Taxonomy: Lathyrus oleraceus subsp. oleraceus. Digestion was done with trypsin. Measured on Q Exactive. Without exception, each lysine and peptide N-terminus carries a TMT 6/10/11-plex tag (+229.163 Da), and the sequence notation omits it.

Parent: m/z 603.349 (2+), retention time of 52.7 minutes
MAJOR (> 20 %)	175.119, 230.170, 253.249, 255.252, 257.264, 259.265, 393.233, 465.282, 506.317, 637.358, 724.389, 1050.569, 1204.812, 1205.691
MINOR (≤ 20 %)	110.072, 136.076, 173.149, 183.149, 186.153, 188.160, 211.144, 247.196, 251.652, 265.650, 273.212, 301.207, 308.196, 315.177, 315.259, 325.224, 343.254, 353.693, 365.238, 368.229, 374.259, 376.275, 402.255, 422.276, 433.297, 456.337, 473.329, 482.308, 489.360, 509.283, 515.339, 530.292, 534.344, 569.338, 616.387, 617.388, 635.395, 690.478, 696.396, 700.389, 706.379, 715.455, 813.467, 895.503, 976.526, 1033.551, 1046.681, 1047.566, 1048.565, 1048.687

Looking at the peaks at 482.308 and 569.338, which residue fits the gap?
Spacing 87.030 -> serine (S), residue mass 87.032.

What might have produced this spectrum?
YLMSPPIR (0.99)

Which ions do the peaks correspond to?
136.08 [imm(Y)] | 175.12 [y1] | 230.17 [tag ion] | 308.20 [int. PPI] | 365.24 [a1] | 368.23 [y3-17] | 393.23 [b1] | 465.28 [y4-17] | 482.31 [y4] | 506.32 [b2] | 569.34 [y5] | 637.36 [b3] | 696.40 [a4] | 706.38 [b4-18] | 724.39 [b4] | 813.47 [y7] | 1205.69 [parent]

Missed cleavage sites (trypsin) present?
No site was missed.

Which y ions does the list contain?
y1, y4, y5 and y7.